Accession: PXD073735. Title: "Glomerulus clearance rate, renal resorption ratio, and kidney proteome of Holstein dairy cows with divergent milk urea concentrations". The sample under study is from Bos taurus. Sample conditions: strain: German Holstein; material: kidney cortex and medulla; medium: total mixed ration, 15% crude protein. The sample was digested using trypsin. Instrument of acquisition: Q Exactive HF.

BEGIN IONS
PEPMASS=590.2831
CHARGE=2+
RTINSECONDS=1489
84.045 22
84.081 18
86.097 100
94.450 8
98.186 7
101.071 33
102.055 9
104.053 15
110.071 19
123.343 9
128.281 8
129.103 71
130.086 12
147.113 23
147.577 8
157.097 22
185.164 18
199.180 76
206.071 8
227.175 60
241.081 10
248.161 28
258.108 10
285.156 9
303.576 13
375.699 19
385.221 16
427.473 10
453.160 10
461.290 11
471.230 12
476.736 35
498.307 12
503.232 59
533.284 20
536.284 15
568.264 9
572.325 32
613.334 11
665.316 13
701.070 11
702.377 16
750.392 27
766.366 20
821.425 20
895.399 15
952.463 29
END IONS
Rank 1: GVQETEEM(ox)LK
Conf.: 99%
Close rivals: none found
Elemental formula: C48H82N12O20S; Monoisotopic mass: 1178.5489 Da; Mass error: +2.3 ppm; Matched intensity: 44%; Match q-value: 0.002; Neutral mass: 1178.552 Da; Stretches of unproven order: G1-V2, E7-L9
Fragment ions:
* 84.045 = imm E-H2O
* 84.081 = imm K-NH3
* 86.097 = imm L/I
* 101.071 = imm Q
* 102.055 = imm E
* 104.053 = imm M
* 129.103 = a2
* 130.086 = y1-NH3
* 147.113 = y1
* 157.097 = b2
* 285.156 = b3
* 503.232 = y8-H2O++
* 536.284 = y4
* 665.316 = y5
* 766.366 = y6
* 895.399 = y7
Further peaks fit a co-eluting peptide: ILMAHDIHTK (2+), giving b2 227.175, y2 248.161, y3 385.221, y4 498.307, y5 613.334, y6 750.392, y7 821.425, y8 952.463